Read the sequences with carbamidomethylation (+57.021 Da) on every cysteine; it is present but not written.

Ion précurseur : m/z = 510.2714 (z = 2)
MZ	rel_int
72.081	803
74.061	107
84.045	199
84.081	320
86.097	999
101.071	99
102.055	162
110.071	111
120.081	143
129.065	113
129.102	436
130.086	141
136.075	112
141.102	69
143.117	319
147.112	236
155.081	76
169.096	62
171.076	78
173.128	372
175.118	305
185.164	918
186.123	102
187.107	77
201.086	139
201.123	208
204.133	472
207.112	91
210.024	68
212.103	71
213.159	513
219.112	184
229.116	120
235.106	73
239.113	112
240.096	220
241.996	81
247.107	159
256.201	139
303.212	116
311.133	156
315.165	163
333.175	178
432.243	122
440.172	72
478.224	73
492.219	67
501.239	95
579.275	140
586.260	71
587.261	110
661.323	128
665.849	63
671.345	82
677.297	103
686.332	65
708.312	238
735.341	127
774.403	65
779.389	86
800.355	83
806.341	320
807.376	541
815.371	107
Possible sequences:
#1 LVVETSTDR, 99%
Molecular formula: C42H74N12O17; Precursor error: -1.2 ppm; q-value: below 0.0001
Labelled peaks: Imm-V (72.08), Imm-T (74.06), Imm-E-H2O (84.05), Imm-L/I (86.10), Imm-E (102.06), y1+ (175.12), a2+ (185.16), b2+ (213.16), y4+ (478.22), y5+ (579.28), y6+ (708.31), y7+ (807.38)

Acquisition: Recorded for this sample: organism: Synechococcus; treatment: cyanophage infection. The protein sample was treated with trypsin for digestion. Fragmentation by HCD; spectra measured on Q Exactive.